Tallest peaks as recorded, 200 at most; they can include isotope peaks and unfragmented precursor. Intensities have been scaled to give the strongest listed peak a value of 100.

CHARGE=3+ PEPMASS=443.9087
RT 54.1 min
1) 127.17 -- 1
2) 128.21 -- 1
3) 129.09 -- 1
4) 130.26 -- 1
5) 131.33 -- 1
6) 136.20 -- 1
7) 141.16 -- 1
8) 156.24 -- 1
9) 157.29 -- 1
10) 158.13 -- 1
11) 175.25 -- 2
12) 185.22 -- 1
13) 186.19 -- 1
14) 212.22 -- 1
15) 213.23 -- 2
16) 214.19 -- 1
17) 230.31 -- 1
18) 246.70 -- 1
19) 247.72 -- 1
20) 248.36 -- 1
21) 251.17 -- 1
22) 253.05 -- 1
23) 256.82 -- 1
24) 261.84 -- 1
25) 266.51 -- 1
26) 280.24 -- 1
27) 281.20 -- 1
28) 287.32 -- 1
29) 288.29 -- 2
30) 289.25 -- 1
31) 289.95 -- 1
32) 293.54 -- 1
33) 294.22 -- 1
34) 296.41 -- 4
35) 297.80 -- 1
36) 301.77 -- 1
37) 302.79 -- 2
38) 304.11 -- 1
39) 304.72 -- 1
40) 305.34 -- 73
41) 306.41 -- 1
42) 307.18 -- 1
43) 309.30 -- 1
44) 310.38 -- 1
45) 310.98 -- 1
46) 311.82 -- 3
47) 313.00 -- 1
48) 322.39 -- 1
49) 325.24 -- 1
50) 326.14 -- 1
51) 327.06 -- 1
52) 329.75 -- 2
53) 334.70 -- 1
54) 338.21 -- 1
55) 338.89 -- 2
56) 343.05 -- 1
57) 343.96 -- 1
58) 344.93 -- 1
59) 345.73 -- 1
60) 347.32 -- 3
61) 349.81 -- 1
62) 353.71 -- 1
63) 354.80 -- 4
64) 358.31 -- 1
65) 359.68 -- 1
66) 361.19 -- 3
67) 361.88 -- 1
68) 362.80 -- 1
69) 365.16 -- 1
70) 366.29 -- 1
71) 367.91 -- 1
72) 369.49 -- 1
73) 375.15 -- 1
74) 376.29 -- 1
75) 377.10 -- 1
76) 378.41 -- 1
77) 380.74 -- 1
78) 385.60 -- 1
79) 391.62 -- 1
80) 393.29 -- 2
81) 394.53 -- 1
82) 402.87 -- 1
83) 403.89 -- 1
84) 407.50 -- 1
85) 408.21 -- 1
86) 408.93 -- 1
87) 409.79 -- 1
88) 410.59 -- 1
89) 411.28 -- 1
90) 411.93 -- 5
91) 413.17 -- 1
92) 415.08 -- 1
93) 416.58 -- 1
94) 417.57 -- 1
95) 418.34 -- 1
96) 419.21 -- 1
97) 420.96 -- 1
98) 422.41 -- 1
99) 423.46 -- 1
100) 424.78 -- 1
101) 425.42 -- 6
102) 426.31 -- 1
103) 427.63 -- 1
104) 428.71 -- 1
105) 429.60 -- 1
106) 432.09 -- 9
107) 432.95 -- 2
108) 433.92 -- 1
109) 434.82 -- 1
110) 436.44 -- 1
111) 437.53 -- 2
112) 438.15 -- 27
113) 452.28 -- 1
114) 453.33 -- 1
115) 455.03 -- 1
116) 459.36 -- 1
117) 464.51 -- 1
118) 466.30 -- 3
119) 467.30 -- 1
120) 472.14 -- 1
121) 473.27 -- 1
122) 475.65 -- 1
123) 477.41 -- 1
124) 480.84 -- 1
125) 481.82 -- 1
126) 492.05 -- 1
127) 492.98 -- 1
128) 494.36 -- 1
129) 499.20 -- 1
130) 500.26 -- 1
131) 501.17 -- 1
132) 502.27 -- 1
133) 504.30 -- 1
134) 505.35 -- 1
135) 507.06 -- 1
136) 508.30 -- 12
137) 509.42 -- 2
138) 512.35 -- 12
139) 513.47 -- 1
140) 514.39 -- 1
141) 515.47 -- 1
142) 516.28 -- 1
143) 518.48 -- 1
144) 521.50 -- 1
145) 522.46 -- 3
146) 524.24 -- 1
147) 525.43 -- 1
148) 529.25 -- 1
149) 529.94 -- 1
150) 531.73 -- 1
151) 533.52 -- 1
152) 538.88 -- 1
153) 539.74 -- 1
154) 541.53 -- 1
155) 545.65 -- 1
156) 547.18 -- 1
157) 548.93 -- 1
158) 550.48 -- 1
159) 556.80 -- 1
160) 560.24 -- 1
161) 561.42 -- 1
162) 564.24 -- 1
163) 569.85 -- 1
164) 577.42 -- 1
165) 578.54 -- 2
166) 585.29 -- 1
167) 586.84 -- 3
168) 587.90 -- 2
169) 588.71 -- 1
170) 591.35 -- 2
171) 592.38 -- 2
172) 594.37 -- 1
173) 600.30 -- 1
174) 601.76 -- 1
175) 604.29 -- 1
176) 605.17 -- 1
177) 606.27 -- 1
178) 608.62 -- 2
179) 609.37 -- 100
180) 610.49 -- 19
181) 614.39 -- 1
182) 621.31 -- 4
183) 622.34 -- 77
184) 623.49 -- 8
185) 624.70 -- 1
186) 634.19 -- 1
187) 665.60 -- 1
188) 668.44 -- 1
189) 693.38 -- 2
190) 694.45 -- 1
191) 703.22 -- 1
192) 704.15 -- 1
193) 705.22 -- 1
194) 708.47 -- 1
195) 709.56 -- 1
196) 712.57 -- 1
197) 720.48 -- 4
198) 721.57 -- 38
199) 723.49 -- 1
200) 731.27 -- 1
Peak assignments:
288.29 y2+ +LR
425.42 y3+ +H
512.35 y4+ +S
609.37 y5+ +P
305.34 y5++
354.80 y6++ +V
411.93 y7++ +N
508.30 b2+ +(tmt)-YD
622.34 b3+ +N
721.57 b4+ +V
361.19 b4++
591.35 y5-H2O+
296.41 y5-H2O++
438.15 prec-H2O+++
426.31 y3+ iso1
509.42 b2+ iso1
513.47 y4+ iso1
610.49 y5+ iso1
623.49 b3+ iso1
Best candidate: (tmt)-YDNVPSHLR
Estimated confidence: almost certain
Formula: C56[13C]4H93N16[15N]O17
Calculated mass: 1328.7040 Da
Matched intensity: 76%
Precursor neutral mass: 1328.704 Da
Residues the ladder does not order: Y1-D2, L8-R9

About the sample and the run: The sample analysed here came from Paratrimastix pyriformis. enzyme=trypsin. For these measurements the instrument was Orbitrap Fusion and fragmentation was done by CID. MS2 resolution: low (0.5 m/z tolerance).